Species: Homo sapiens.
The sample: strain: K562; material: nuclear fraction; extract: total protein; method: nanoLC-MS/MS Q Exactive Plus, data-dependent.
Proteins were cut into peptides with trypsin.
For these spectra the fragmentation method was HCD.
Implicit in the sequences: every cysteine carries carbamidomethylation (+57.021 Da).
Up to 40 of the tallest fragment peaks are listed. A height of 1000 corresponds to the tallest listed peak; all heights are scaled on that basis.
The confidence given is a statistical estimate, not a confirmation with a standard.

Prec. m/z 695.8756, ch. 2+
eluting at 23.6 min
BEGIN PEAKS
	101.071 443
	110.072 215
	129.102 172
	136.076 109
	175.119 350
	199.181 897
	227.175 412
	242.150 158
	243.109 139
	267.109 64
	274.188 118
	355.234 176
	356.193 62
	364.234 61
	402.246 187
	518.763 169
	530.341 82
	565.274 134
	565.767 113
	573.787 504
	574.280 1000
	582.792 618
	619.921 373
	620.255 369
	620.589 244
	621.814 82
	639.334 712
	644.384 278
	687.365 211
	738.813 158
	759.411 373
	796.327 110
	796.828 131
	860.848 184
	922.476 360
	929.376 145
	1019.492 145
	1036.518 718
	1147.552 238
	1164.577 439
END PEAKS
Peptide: ILQNYDNKQVR (confidence 0.99)
Molecular formula: C60H99N19O19; Monoisotopic mass: 1389.7365 Da; Precursor mass error: +0.1 ppm; Explained intensity: 78%; Backbone bonds with an ion: 10 of 10; Residues the ladder does not order: none
Interpreted peaks:
* 175.119 = y1
* 274.188 = y2
* 402.246 = y3
* 530.341 = y4
* 644.384 = y5
* 759.411 = y6
* 922.476 = y7
* 1036.518 = y8
* 518.763 = y8^2
* 1164.577 = y9
* 582.792 = y9^2
* 639.334 = y10^2
* 227.175 = b2
* 355.234 = b3
* 1019.492 = y8-17
* 1147.552 = y9-17
* 573.787 = y9-18^2
* 574.280 = y9-17^2
* 199.181 = a2
* 687.365 = precursor-17^2
* 242.150 = int. LQ
* 243.109 = int. QN
* 356.193 = int. LQN
* 101.071 = Q immonium
* 136.076 = Y immonium